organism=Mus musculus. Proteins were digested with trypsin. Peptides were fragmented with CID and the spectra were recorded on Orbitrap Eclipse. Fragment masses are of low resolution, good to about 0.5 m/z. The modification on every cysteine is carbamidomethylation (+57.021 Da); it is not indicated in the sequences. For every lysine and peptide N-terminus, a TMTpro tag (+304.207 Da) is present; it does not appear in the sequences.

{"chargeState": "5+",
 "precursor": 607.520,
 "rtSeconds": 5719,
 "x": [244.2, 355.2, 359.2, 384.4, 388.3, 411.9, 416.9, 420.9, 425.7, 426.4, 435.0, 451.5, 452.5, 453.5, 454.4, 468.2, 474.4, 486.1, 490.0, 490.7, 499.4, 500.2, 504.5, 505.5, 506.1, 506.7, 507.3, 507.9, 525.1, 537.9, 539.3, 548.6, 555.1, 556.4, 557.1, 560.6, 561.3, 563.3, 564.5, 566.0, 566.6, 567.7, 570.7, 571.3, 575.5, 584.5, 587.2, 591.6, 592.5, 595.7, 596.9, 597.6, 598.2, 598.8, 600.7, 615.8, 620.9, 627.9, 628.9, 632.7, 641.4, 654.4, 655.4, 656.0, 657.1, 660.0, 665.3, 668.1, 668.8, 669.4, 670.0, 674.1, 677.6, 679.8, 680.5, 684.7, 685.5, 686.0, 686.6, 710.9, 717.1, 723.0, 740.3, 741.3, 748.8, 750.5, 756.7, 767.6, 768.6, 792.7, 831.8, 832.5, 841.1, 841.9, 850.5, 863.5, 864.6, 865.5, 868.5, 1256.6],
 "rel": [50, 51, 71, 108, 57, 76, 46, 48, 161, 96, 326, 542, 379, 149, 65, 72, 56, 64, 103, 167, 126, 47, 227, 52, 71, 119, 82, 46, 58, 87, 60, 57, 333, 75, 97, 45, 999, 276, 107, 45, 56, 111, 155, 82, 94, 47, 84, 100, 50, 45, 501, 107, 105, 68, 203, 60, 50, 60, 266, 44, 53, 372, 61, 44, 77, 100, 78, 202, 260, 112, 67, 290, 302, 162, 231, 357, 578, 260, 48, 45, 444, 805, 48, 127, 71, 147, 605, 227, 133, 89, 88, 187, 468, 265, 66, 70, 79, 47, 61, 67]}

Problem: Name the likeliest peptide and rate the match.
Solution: YADLTEDQLPSCESLKDTIAR
How sure: confident, 99%

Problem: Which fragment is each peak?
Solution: 561.3 = y12+++ or y7++ | 723.0 = y16+++ | 756.7 = y17+++ | 841.1 = y12++ | 654.4 = b3 | 435.0 = b5++ | 504.5 = y6++ | 767.6 = b4 | 679.8 = y15+++ | 768.6 = b4 iso1 | 575.5 = y5 | 792.7 = y11++ | 468.2 = b1 | 359.2 = y3 | 748.8 = y10++ | 655.4 = b3 iso1 | 868.5 = b5 | 539.3 = b2